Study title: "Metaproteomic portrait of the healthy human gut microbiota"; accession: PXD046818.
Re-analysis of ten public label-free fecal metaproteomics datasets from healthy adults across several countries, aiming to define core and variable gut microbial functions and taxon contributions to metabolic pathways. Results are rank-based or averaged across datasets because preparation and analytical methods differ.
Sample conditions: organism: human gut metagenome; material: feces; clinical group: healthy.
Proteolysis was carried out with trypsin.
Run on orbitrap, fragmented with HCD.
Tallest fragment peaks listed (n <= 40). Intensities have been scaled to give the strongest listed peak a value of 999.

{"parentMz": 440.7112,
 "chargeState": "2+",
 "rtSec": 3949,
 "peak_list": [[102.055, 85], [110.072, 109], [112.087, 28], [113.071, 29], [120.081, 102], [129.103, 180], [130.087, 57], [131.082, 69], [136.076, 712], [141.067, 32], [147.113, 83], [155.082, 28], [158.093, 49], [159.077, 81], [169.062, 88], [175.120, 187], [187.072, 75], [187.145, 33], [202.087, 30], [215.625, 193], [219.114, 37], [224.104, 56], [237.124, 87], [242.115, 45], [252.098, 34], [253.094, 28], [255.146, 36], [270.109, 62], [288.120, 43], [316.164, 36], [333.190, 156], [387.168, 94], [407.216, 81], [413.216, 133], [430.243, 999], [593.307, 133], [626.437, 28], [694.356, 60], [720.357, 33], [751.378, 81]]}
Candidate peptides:
#1 EGTYPGTR	99%
Modified residues: none; Chemical formula: C37H57N11O14; Calculated monoisotopic mass: 879.4086 Da; Error: -0.9 ppm; Cleavages seen: 6 of 7; Measured neutral mass: 879.408 Da; Residues whose order the peaks leave open: G6-T7
What each peak is: y1 at 175.120; y3 at 333.190; y4 at 430.243; y4²⁺ at 215.625; y5 at 593.307; y6 at 694.356; y7 at 751.378; b2 at 187.072; b3 at 288.120; y1-NH3 at 158.093; y3-NH3 at 316.164; y4-NH3 at 413.216; b2-H2O at 169.062; b3-H2O at 270.109; a1 at 102.055; a2 at 159.077; PG internal at 155.082; imm R-NH3 at 112.087; imm Y at 136.076